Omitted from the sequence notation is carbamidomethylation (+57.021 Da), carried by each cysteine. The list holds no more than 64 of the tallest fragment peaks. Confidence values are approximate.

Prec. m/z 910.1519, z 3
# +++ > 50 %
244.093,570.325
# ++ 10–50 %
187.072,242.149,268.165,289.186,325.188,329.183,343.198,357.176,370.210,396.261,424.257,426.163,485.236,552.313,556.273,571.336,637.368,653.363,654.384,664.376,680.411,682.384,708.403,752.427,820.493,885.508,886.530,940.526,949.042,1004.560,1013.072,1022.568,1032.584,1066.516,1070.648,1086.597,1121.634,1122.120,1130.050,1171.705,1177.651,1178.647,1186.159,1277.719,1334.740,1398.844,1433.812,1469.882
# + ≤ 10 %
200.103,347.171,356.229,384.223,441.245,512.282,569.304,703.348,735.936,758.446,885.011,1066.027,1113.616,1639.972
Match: DAGLQAFQQEGIANITALKDQLLAAK at M+1
Chance of being right: 90%
Chemical formula: C120H199N33O39
Calculated monoisotopic mass: 2726.4603 Da
Share of listed intensity explained: 48%
Bonds covered: 16 of 25
Precursor neutral mass: 2727.434 Da (M+1 peak)
Order not shown by the fragments: D1-A2, G11-I12, N14-I15, A17-L18, D20-L23, A24-K26
Fragment ions: 187.072 [b2]; 200.103 [int(QA)]; 242.149 [int(LQ)]; 244.093 [b3]; 289.186 [y3]; 329.183 [a4]; 347.171 [int(QAF)]; 357.176 [b4]; 370.210 [int(AGLQ)]; 485.236 [b5]; 556.273 [b6]; 703.348 [b7]; 758.446 [y7]; 820.493 [y16²⁺]; 885.011 [y17²⁺]; 885.508 [y17²⁺+i]; 886.530 [y8]; 940.526 [y18-NH3²⁺]; 949.042 [y18²⁺]; 1004.560 [y19-NH3²⁺]; 1013.072 [y19²⁺]; 1070.648 [y10]; 1086.597 [y20²⁺]; 1113.616 [y21-NH3²⁺]; 1122.120 [y21²⁺]; 1171.705 [y11]; 1177.651 [y22-NH3²⁺]; 1186.159 [y22²⁺]; 1398.844 [y13]; 1469.882 [y14]; 1639.972 [y16]

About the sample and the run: Species sampled: Homo sapiens. MS/MS fragmentation: HCD.